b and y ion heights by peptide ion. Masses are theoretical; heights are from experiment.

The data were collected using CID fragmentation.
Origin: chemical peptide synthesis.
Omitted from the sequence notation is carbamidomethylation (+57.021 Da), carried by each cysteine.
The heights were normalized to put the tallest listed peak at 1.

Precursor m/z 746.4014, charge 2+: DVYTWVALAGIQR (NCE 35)
215.103 / 0.01 (b2); 303.178 / 0.07 (y2); 329.206 / 0.01 (y6^2); 364.724 / 0.01 (y7^2);
378.166 / 0.01 (b3); 414.259 / 0.01 (y8^2); 416.262 / 0.14 (y3); 473.283 / 1.00 (y4);
479.214 / 0.04 (b4); 507.298 / 0.01 (y9^2); 544.320 / 0.40 (y5); 557.822 / 0.01 (y10^2);
657.404 / 0.22 (y6); 665.293 / 0.06 (b5); 688.888 / 0.01 (y12^2); 728.441 / 0.31 (y7);
764.361 / 0.11 (b6); 827.510 / 0.22 (y8); 835.398 / 0.14 (b7); 948.483 / 0.25 (b8);
1013.589 / 0.08 (y9); 1019.520 / 0.65 (b9); 1076.541 / 0.13 (b10); 1114.637 / 0.04 (y10);
1189.625 / 0.11 (b11); 1277.700 / 0.01 (y11); 1317.684 / 0.02 (b12); 1376.769 / 0.01 (y12)

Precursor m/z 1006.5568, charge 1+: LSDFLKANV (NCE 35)
303.166 / 0.01 (y3); 316.150 / 0.02 (b3); 431.261 / 0.21 (y4); 463.219 / 0.17 (b4);
544.345 / 0.08 (y5); 576.303 / 0.39 (b5); 691.414 / 0.18 (y6); 704.398 / 0.20 (b6);
775.435 / 1.00 (b7); 806.441 / 0.07 (y7); 889.478 / 0.71 (b8); 893.473 / 0.02 (y8)

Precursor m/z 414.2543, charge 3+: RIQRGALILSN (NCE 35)
133.061 / 0.12 (y1); 135.600 / 0.01 (b2^2); 220.093 / 0.17 (y2); 270.192 / 0.01 (b2);
277.680 / 0.01 (b4^2); 306.190 / 0.01 (b5^2); 333.177 / 0.06 (y3); 341.709 / 0.10 (b6^2);
398.251 / 0.03 (b3); 446.261 / 0.01 (y4); 454.793 / 0.38 (b8^2); 486.285 / 0.01 (y9^2);
511.335 / 0.69 (b9^2); 542.827 / 0.01 (y10^2); 554.851 / 1.00 (b10^2); 559.345 / 0.01 (y5);
611.374 / 0.02 (b5); 630.382 / 0.02 (y6); 682.411 / 0.01 (b6); 687.404 / 0.01 (y7)

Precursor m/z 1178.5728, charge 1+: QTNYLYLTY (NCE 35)
344.156 / 0.01 (b3); 396.213 / 0.01 (y3); 507.220 / 0.07 (b4); 559.276 / 0.05 (y4);
620.304 / 0.44 (b5); 672.360 / 0.04 (y5); 783.367 / 0.45 (b6); 835.424 / 0.08 (y6);
896.451 / 0.83 (b7); 949.467 / 0.05 (y7); 997.499 / 1.00 (b8); 1050.514 / 0.01 (y8)

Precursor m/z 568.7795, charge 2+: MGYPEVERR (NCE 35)
175.119 / 0.26 (y1); 189.069 / 0.05 (b2); 280.169 / 0.07 (y4^2); 331.220 / 0.82 (y2);
352.133 / 0.20 (b3); 393.217 / 0.67 (y6^2); 449.185 / 0.03 (b4); 460.263 / 0.05 (y3);
474.749 / 0.21 (y7^2); 481.724 / 0.04 (b8^2); 503.259 / 0.16 (y8^2); 559.331 / 1.00 (y4);
578.228 / 0.05 (b5); 677.296 / 0.07 (b6); 688.374 / 0.04 (y5); 785.426 / 0.23 (y6);
806.339 / 0.44 (b7); 948.490 / 0.02 (y7); 962.440 / 0.30 (b8); 1005.511 / 0.02 (y8)

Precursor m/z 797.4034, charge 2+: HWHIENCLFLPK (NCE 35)
244.166 / 0.11 (y2); 324.146 / 0.44 (b2); 357.250 / 0.07 (y3); 389.220 / 0.01 (y6^2);
409.191 / 0.01 (b6^2); 446.241 / 0.01 (y7^2); 461.204 / 0.04 (b3); 489.206 / 0.03 (b7^2);
504.318 / 0.05 (y4); 510.763 / 0.01 (y8^2); 545.748 / 0.08 (b8^2); 567.305 / 0.01 (y9^2);
574.288 / 0.07 (b4); 617.402 / 0.03 (y5); 619.282 / 0.17 (b9^2); 635.834 / 0.18 (y10^2);
675.824 / 0.11 (b10^2); 703.331 / 0.09 (b5); 724.351 / 0.04 (b11^2); 728.874 / 0.57 (y11^2);
777.433 / 0.04 (y6); 817.374 / 0.02 (b6); 891.476 / 0.12 (y7); 977.405 / 0.02 (b7);
1020.518 / 0.26 (y8); 1090.489 / 0.06 (b8); 1133.602 / 0.35 (y9); 1237.557 / 0.17 (b9);
1270.661 / 1.00 (y10); 1350.641 / 0.57 (b10); 1447.694 / 0.01 (b11); 1456.741 / 0.04 (y11)

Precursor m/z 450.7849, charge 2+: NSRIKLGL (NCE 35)
132.102 / 0.04 (y1); 189.123 / 0.28 (y2); 202.082 / 0.03 (b2); 236.137 / 0.01 (b4^2);
272.197 / 0.01 (y5^2); 300.185 / 0.03 (b5^2); 302.207 / 0.16 (y3); 350.247 / 0.03 (y6^2);
356.727 / 1.00 (b6^2); 358.183 / 0.24 (b3); 385.238 / 0.39 (b7^2); 430.302 / 0.15 (y4);
471.267 / 0.17 (b4); 543.386 / 0.11 (y5); 599.362 / 0.92 (b5); 699.488 / 0.06 (y6);
712.446 / 0.35 (b6); 769.468 / 0.10 (b7); 786.520 / 0.04 (y7)

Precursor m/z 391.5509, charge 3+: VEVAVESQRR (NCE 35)
166.114 / 0.01 (y2^2); 175.119 / 0.01 (y1); 229.118 / 0.17 (b2); 230.143 / 0.01 (y3^2);
273.659 / 0.02 (y4^2); 328.187 / 0.02 (b3); 331.220 / 0.01 (y2); 338.180 / 0.01 (y5^2);
387.714 / 0.01 (y6^2); 399.224 / 0.01 (b4); 423.233 / 0.11 (y7^2); 472.767 / 1.00 (y8^2);
498.292 / 0.01 (b5); 499.767 / 0.01 (b9^2); 537.289 / 0.18 (y9^2); 627.335 / 0.01 (b6);
675.353 / 0.01 (y5); 714.367 / 0.01 (b7); 774.422 / 0.01 (y6)

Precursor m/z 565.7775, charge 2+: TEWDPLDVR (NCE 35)
175.119 / 0.01 (y1); 231.098 / 0.29 (b2); 274.187 / 0.12 (y2); 300.179 / 0.01 (y5^2);
357.693 / 0.01 (y6^2); 389.214 / 0.03 (y3); 417.177 / 0.08 (b3); 450.732 / 0.13 (y7^2);
502.298 / 0.01 (y4); 515.254 / 0.01 (y8^2); 532.204 / 0.17 (b4); 599.351 / 0.34 (y5);
629.257 / 0.01 (b5); 714.378 / 0.25 (y6); 742.341 / 0.02 (b6); 857.368 / 0.11 (b7);
900.457 / 1.00 (y7); 956.436 / 0.02 (b8); 1029.500 / 0.01 (y8)

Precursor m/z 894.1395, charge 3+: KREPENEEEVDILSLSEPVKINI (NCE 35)
285.203 / 0.01 (b2); 342.226 / 0.02 (y6^2); 359.229 / 0.02 (y3); 377.696 / 0.01 (b6^2);
414.246 / 0.02 (b3); 442.217 / 0.01 (b7^2); 450.263 / 0.01 (y8^2); 487.324 / 0.08 (y4);
506.738 / 0.02 (b8^2); 506.806 / 0.02 (y9^2); 511.299 / 0.01 (b4); 550.322 / 0.01 (y10^2);
571.260 / 0.03 (b9^2); 586.392 / 0.02 (y5); 606.864 / 0.01 (y11^2); 620.794 / 0.03 (b10^2);
640.341 / 0.03 (b5); 663.406 / 0.03 (y12^2); 678.307 / 0.16 (b11^2); 683.445 / 0.36 (y6);
720.919 / 0.05 (y13^2); 734.849 / 0.23 (b12^2); 754.384 / 0.07 (b6); 770.453 / 0.03 (y14^2);
791.391 / 0.44 (b13^2); 812.488 / 0.26 (y7); 834.907 / 0.32 (b14^2); 834.975 / 0.32 (y15^2);
883.427 / 0.04 (b7); 899.496 / 0.02 (y16^2); 899.520 / 0.02 (y8); 934.965 / 0.32 (b16^2);
999.487 / 1.00 (b17^2); 1012.469 / 0.09 (b8); 1012.604 / 0.09 (y9); 1021.039 / 0.01 (y18^2);
1048.013 / 0.03 (b18^2); 1085.560 / 0.02 (y19^2); 1097.547 / 0.60 (b19^2); 1099.636 / 0.20 (y10);
1134.086 / 0.01 (y20^2); 1141.512 / 0.03 (b9); 1161.595 / 0.39 (b20^2); 1198.608 / 0.01 (y21^2);
1212.720 / 0.06 (y11); 1218.137 / 0.85 (b21^2); 1240.580 / 0.02 (b10); 1275.158 / 0.31 (b22^2);
1325.804 / 0.03 (y12); 1355.607 / 0.02 (b11); 1440.831 / 0.01 (y13); 1468.691 / 0.01 (b12);
1539.899 / 0.01 (y14); 1581.776 / 0.01 (b13); 1668.807 / 0.01 (b14); 1668.942 / 0.01 (y15);
1781.892 / 0.01 (b15); 1997.966 / 0.01 (b17)

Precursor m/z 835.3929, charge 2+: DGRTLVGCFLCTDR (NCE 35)
290.146 / 0.01 (y2); 329.157 / 0.01 (b3); 350.193 / 0.01 (b7^2); 391.194 / 0.01 (y3);
430.204 / 0.01 (b4); 430.208 / 0.01 (b8^2); 486.207 / 0.01 (y7^2); 503.742 / 0.01 (b9^2);
543.289 / 0.01 (b5); 551.224 / 0.01 (y4); 560.284 / 0.01 (b10^2); 564.252 / 0.01 (y9^2);
640.300 / 0.01 (b11^2); 642.357 / 0.02 (b6); 664.308 / 0.01 (y5); 671.318 / 0.01 (y11^2);
699.378 / 0.02 (b7); 749.369 / 0.01 (y12^2); 777.879 / 1.00 (y13^2); 811.377 / 0.02 (y6);
859.409 / 0.01 (b8); 971.407 / 0.02 (y7); 1006.477 / 0.02 (b9); 1028.429 / 0.10 (y8);
1119.562 / 0.03 (b10); 1127.497 / 0.05 (y9); 1240.581 / 0.02 (y10); 1279.592 / 0.01 (b11);
1341.629 / 0.04 (y11); 1380.640 / 0.04 (b12); 1495.667 / 0.11 (b13); 1497.730 / 0.01 (y12)